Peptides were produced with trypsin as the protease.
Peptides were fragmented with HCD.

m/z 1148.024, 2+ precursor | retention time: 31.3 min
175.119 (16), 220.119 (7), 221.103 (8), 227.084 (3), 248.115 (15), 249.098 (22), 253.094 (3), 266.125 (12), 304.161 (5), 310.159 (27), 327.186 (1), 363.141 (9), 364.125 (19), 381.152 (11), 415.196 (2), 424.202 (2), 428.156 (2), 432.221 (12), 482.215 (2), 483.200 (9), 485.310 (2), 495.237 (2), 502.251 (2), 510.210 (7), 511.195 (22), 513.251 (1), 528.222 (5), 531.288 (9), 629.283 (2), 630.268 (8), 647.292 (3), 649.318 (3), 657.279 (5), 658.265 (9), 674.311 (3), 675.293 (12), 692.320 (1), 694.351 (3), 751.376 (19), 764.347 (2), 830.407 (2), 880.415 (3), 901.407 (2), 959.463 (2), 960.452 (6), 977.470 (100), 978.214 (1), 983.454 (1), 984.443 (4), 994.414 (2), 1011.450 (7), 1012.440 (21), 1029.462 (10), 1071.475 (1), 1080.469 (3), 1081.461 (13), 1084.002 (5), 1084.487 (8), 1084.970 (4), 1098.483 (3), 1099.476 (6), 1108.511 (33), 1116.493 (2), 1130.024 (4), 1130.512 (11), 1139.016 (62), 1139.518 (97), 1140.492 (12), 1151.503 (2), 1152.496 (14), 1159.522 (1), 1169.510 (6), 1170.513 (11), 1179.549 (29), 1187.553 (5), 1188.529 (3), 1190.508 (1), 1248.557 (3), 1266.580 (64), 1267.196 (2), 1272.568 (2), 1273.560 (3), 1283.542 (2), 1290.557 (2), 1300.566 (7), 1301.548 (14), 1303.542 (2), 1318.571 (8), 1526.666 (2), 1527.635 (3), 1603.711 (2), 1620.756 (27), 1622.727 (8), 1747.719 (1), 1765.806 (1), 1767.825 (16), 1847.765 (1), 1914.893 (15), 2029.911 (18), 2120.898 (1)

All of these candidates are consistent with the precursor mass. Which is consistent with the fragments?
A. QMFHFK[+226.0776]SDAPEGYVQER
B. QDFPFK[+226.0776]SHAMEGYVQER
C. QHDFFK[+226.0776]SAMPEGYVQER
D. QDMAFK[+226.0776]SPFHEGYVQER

C, peptide QHDFFK[+226.0776]SAMPEGYVQER. b and y ions matched: 11 for A, 10 for B, 23 for C and 9 for D.

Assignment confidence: probable, 90%
Assignments: 977.47 [y8], 1139.52 [precursor-NH3(2+)], 1266.58 [y11], 1139.02 [precursor-H2O(2+)], 1108.51 [y9], 1179.55 [y10], 1620.76 [y12], 249.10 [b2-NH3], 511.20 [b4-NH3], 1012.44 [b6-NH3], 751.38 [y6], 364.13 [b3-NH3], 2029.91 [y15], 175.12 [y1], 1767.83 [y13], 248.12 [b2-H2O], 1914.89 [y14], 1301.55 [b9-NH3], 675.29 [b5], 266.13 [b2], 432.22 [y3], 381.15 [b3], 1170.51 [b8-NH3], 1029.46 [b6], 658.27 [b5-NH3], 363.14 [b3-H2O], 531.29 [y4], 1318.57 [b9], 1011.45 [b6-H2O], 510.21 [b4-H2O], 1300.57 [b9-H2O], 1169.51 [b8-H2O], 1099.48 [b7-NH3], 960.45 [y8-NH3], 304.16 [y2], 657.28 [b5-H2O], 528.22 [b4], 1084.00 [y16(2+)], 880.42 [y7], 1248.56 [y11-H2O], 694.35 [y5], 253.09 [int(HD)], 1527.64 [b11-NH3], 1098.48 [b7-H2O], 649.32 [int(FFK[+226.0776])], 674.31 [int(PEGYVQ)], 647.29 [a5], 415.20 [y3-NH3], 1116.49 [b7], 764.35 [int(DFFK[+226.0776])], 959.46 [y8-H2O], 1603.71 [y12-NH3], 502.25 [int(FK[+226.0776])], 495.24 [int(K[+226.0776]SA-H2O)], 1526.67 [b11-H2O], 1747.72 [b13-NH3], 513.25 [int(K[+226.0776]SA)]